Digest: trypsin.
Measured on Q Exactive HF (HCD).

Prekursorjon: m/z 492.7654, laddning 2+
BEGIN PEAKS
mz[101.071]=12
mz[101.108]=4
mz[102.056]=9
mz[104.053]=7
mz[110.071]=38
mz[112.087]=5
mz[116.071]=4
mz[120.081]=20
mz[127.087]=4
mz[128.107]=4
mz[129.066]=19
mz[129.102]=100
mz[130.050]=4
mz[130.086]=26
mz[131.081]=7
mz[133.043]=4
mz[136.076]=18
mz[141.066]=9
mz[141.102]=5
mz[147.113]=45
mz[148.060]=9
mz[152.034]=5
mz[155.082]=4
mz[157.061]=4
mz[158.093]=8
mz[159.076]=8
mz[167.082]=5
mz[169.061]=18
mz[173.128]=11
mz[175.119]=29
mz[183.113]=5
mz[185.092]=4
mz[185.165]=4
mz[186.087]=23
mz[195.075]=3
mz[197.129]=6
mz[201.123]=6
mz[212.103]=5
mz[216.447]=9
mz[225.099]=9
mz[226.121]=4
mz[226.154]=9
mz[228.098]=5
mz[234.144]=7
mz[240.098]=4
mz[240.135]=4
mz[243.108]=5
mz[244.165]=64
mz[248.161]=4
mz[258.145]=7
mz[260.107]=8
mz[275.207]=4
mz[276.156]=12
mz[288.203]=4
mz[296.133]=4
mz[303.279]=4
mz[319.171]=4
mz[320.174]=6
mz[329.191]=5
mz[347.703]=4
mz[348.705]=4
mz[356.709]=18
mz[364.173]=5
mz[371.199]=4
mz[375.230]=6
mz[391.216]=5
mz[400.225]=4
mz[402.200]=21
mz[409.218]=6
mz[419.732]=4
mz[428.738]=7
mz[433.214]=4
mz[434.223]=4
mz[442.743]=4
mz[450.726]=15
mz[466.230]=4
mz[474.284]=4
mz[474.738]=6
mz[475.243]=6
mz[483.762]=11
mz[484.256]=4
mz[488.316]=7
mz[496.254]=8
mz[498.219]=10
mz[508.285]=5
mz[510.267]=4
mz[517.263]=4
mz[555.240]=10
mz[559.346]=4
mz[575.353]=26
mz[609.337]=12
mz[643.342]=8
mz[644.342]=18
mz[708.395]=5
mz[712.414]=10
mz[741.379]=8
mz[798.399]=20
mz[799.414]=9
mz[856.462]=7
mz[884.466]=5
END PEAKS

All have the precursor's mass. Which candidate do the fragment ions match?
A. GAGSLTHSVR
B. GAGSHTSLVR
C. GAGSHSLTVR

C = GAGSHSLTVR. Matched b and y ions per candidate: 8 for A, 9 for B and 11 for C.

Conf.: very high
Peak assignments:
  101.071 a2
  110.071 H immonium
  112.087 R-NH3 immonium
  129.066 b2
  158.093 a3
  175.119 y1
  186.087 b3
  347.703 y6-H2O 2+
  356.709 y6 2+
  375.230 y3
  391.216 y7-H2O 2+
  400.225 y7 2+
  419.732 y8-H2O 2+
  428.738 y8 2+
  483.762 parent-H2O 2+
  484.256 parent-NH3 2+
  488.316 y4
  575.353 y5
  712.414 y6
  856.462 y8